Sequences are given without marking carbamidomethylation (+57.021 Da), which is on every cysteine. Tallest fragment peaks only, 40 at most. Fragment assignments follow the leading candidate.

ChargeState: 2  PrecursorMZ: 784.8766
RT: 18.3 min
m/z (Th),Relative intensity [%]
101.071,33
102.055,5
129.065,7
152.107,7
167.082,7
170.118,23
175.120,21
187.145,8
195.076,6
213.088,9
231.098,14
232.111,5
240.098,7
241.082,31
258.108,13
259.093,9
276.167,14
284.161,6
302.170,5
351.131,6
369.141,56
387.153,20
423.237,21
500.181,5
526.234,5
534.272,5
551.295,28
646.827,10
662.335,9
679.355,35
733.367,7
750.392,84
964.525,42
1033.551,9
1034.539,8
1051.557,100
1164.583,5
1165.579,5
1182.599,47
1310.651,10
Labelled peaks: 101.071 = imm(Q), 102.055 = a1, 175.120 = y1, 231.098 = a2, 240.098 = int. EQ-H2O, 241.082 = b2-H2O, 258.108 = int. EQ, 259.093 = b2, 276.167 = y2, 284.161 = int. SK[hydroxyisobutyryl]-H2O, 302.170 = int. SK[hydroxyisobutyryl], 369.141 = b3-H2O, 387.153 = b3, 423.237 = y3, 500.181 = b4-H2O, 534.272 = y4-NH3, 551.295 = y4, 646.827 = y10-H2O(2+), 679.355 = y5, 733.367 = y6-NH3, 750.392 = y6, 964.525 = y7, 1033.551 = y8-H2O, 1034.539 = y8-NH3, 1051.557 = y8, 1164.583 = y9-H2O, 1165.579 = y9-NH3, 1182.599 = y9, 1310.651 = y10
Putative IDs:
#1 EEQMSK[hydroxyisobutyryl]AQQFTR (confidence 0.90)
Modified residues: hydroxyisobutyrylation on K6 | Intensity explained: 88% | Bond coverage: 10 of 11 | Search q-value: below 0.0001 | Protein's organism: Mus musculus | Measured neutral mass: 1567.739 Da

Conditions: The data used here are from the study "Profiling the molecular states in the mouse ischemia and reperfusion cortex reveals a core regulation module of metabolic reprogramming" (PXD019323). The sample comes from Mus musculus. The protease used was trypsin. Mass spectrometer Q Exactive Plus, fragmentation HCD.